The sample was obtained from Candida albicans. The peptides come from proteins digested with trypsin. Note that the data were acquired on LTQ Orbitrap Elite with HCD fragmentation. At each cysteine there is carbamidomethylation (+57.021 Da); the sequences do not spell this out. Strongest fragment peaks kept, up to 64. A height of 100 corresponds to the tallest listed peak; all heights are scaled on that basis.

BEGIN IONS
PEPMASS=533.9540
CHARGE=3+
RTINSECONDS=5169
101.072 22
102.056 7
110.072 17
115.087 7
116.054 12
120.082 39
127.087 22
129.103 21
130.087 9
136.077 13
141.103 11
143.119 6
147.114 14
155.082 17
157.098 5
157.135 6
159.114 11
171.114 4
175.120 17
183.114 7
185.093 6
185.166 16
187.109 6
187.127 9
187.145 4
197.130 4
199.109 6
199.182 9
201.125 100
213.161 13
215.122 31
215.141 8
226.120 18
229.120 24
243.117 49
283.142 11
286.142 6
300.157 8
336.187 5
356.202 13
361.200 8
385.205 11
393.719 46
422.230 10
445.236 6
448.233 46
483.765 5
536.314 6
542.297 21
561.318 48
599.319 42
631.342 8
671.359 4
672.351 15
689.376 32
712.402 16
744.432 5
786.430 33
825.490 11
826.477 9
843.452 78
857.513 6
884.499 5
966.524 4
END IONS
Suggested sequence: IEGIPSVNELYHTK (45%) / something else (55%)
Measured neutral mass: 1598.840 Da
Annotated peaks: y1 = 147.114 | b3 = 300.157 | y1-H2O = 129.103 | y1-NH3 = 130.087 | a2 = 215.141 | imm(E) = 102.056 | imm(H) = 110.072 | imm(Y) = 136.077